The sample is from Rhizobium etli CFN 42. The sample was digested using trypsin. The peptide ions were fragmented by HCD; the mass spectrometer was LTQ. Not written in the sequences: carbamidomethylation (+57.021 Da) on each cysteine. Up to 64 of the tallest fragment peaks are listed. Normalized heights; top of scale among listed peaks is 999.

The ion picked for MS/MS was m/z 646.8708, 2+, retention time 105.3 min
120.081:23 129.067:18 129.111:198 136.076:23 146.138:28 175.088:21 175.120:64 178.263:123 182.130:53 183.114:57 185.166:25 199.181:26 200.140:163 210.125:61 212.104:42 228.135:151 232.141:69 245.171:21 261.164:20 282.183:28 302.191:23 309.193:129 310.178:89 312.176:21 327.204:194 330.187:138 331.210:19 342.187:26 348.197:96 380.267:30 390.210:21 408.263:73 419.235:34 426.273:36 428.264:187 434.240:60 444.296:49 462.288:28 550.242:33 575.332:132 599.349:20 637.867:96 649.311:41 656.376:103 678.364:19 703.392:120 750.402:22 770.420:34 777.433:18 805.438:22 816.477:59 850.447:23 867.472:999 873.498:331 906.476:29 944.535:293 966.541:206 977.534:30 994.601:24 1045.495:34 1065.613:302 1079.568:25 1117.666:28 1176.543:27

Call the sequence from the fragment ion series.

The precursor is at m/z 646.8708, its charge is 2+, and its neutral mass is 1291.727 Da.

Reading the y ions from the C-terminus, with water plus a proton (19.018) as the start:
y1 175.120: +156.102 = R
y2 232.141: +57.021 = G
y3 331.210: +99.069 = V
y4 444.296: +113.086 = L/I
y6 656.376: +212.080 = a gap that could be D + P
y7 770.420: +114.044 = N
y8 867.472: +97.052 = P
y9 966.541: +99.069 = V
y10 1065.613: +99.072 = V
Delta (MH+ - last y): 227.12 = a gap that could be A + R, or L/I + N, or Q + V

b series, N-terminal end first, starting from the mass of a proton (1.007):
b2 228.135: +227.128 = a gap that could be A + R, or L/I + N, or Q + V
b3 327.204: +99.069 = V
b4 426.273: +99.069 = V

Together the steps give <227.128>VVPN<212.080>LVGR, with each open stretch written as its mass. Each L may be isoleucine.

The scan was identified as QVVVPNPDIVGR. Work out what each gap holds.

227.128 Da is QV, whose residues add up to 227.127.
212.080 Da is PD, whose residues add up to 212.080.
Calculated mass 1291.725 Da; observed 1291.727 Da.

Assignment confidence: confident, 99%
Peak labels: 175.120 y1, 200.140 a2, 210.125 b2-H2O, 212.104 int PN, 228.135 b2, 232.141 y2, 309.193 b3-H2O, 310.178 b3-NH3, 327.204 b3, 331.210 y3, 408.263 b4-H2O, 426.273 b4, 434.240 y8^2+, 444.296 y4, 637.867 p-H2O^2+, 656.376 y6, 770.420 y7, 850.447 y8-NH3, 867.472 y8, 966.541 y9, 1065.613 y10